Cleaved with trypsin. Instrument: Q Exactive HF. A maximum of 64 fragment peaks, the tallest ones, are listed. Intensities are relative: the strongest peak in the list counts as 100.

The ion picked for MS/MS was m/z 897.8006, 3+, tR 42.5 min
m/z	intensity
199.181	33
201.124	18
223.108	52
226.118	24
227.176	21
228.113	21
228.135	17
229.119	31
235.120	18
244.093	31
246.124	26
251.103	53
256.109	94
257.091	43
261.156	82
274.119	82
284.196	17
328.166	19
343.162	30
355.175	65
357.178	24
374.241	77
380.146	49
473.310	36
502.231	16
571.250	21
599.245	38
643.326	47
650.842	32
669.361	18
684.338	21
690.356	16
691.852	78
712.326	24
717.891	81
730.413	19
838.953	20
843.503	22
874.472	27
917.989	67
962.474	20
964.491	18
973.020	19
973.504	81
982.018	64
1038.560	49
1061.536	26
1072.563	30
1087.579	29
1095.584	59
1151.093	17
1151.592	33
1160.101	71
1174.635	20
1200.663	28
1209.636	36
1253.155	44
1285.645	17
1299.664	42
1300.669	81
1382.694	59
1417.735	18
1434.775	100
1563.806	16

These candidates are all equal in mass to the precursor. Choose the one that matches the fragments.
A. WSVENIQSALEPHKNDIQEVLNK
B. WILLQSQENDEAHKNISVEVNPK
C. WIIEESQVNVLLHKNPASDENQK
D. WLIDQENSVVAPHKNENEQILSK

The answer is A. b and y ions matched in the spectrum: 22 for A, 1 for B, 2 for C and 1 for D.

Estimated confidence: near certain
Peak assignments: 201.12 [internal VE-CO] | 228.14 [internal NI] | 229.12 [internal VE] | 235.12 [internal PH] | 244.09 [internal EN] | 246.12 [a2] | 256.11 [b2-H2O] | 261.16 [y2] | 274.12 [b2] | 343.16 [internal VEN] | 355.18 [b3-H2O] | 357.18 [internal ENI] | 374.24 [y3] | 473.31 [y4] | 502.23 [b4] | 599.25 [b5-NH3] | 669.36 [y11++] | 712.33 [b6-NH3] | 717.89 [y12++] | 730.41 [y6] | 838.95 [y14++] | 843.50 [y7] | 874.47 [y15++] | 917.99 [y16++] | 973.02 [y17-H2O++] | 973.50 [y17-NH3++] | 982.02 [y17++] | 1038.56 [y18++] | 1072.56 [y9] | 1095.58 [y19++] | 1151.09 [y20-H2O++] | 1151.59 [y20-NH3++] | 1160.10 [y20++] | 1200.66 [y10] | 1209.64 [y21++] | 1253.16 [y22++] | 1417.74 [y12-NH3] | 1434.78 [y12] | 1563.81 [y13]